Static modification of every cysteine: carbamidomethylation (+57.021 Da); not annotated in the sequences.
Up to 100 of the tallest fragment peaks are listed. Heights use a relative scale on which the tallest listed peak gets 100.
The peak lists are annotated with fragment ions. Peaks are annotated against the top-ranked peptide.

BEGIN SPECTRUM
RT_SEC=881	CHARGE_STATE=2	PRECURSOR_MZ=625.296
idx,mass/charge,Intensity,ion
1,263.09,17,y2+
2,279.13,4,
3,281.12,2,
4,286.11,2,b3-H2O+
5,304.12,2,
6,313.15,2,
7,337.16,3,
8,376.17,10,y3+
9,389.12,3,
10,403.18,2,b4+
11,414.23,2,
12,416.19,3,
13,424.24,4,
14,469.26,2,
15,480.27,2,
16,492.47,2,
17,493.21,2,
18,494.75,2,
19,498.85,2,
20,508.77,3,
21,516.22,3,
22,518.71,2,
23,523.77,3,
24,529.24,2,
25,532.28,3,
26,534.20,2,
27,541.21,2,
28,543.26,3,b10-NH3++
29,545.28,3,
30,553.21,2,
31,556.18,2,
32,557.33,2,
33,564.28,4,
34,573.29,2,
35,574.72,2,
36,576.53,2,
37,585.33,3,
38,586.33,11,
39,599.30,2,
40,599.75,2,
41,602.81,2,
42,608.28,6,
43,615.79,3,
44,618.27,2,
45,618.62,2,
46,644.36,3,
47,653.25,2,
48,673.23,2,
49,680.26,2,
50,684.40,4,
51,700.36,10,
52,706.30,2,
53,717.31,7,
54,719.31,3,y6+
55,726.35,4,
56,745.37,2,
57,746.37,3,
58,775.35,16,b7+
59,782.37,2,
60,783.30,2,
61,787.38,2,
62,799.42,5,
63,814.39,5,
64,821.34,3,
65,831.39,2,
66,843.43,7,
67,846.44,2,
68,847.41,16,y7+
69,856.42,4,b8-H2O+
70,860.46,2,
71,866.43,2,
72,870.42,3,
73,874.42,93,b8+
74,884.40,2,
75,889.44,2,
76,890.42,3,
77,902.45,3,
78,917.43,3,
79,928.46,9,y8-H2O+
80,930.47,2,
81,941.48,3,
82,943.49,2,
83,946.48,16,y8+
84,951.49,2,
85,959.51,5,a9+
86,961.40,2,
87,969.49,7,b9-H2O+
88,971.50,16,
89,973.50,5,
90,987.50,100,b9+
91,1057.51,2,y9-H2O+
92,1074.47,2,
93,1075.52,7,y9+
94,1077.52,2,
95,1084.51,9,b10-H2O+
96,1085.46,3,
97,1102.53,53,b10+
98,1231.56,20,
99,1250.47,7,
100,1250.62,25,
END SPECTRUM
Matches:
* SSEVKEDVIDE, probability 0.99
Theoretical neutral mass: 1248.5721 Da; Intensity explained: 57%; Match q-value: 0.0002; Protein match: Ca2:Cation Antiporter (CaCA) Family (AM587_10002516, W2MDT9); Position in protein: 224-234; Organism: Phytophthora nicotianae; Measured neutral mass: 1248.577 Da

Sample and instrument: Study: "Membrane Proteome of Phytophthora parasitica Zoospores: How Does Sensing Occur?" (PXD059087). Organism of origin: Phytophthora nicotianae. The study asks which membrane proteins of Phytophthora parasitica zoospores could mediate environmental sensing, and whether they are polarized between flagella and cell body. Flagella and cell bodies were separated by vortexing, enriched for membrane proteins, gel-fractionated into bands and analysed by label-free LC-MS/MS in four biological replicates per fraction. Experimental condition: material: zoospore flagella membrane fraction; time: zoospore stage; medium: V8 liquid medium, then 2% water agar for 7 days, zoospores released in water; extract: membrane-enriched (Mem-PER), SDS-PAGE gel band in-gel tryptic digest. Digest: trypsin. What were the spectra measured on? timsTOF Pro.